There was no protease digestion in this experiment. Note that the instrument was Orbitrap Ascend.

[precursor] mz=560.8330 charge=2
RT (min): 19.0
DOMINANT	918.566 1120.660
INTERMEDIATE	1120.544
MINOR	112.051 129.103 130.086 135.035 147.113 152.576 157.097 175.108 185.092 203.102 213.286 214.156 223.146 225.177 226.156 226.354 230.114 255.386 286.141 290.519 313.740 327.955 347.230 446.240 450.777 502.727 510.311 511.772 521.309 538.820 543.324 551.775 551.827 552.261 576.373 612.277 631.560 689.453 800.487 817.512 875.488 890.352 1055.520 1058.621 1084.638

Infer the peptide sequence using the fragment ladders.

The precursor's neutral mass is 1119.651 Da, given m/z 560.8330 and charge 2+.

The y-ion series, read from the C-terminus, with a start of 19.018 (water plus a proton):
y1 147.113: +128.095 = K
y3 347.230: +200.117 = maybe L/I + S, or T + V; order not shown
y5 576.373: +229.143 = maybe K + T; order not shown
y6 689.453: +113.080 = L/I
y7 817.512: +128.059 = Q
y8 918.566: +101.054 = T
What remains between the final y ion and the whole peptide (MH+)? 202.09 = maybe A + M, or C + V, or T + T; order not shown

From the N-terminus, the b series, with one proton (1.007) as its origin:
b2 203.102: +202.095 = maybe A + M, or C + V, or T + T; order not shown
b? 875.488: +672.386 = an unread stretch
The whole peptide (MH+ - H2O) lies 227.16 above the last b ion, matching maybe K + V; order not shown

The complement of y 347.230 lies 101.05 from b 875.488: T
The complement of y 147.113 lies 99.06 from b 875.488: V

Result: [202.095 Da]TQL[229.143 Da]TVK, incomplete where a mass is shown. Leu and Ile weigh the same, so both are written L.

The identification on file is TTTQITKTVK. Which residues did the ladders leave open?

The gap of 202.095 is TT, calculated 202.095.
The gap of 229.143 is TK, calculated 229.143.
Calculated mass 1119.650 Da; observed 1119.651 Da.

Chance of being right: 99%
Ions assigned: 1120.660 p; 918.566 y8; 689.453 y6; 817.512 y7; 450.777 y8-H2O++; 510.311 y9++; 203.102 b2; 576.373 y5; 551.827 p-H2O++; 130.086 y1-NH3; 175.108 a2; 147.113 y1; 185.092 b2-H2O; 286.141 b3-H2O; 230.114 int. TQ; 129.103 y1-H2O; 875.488 b8; 347.230 y3; 800.487 y7-NH3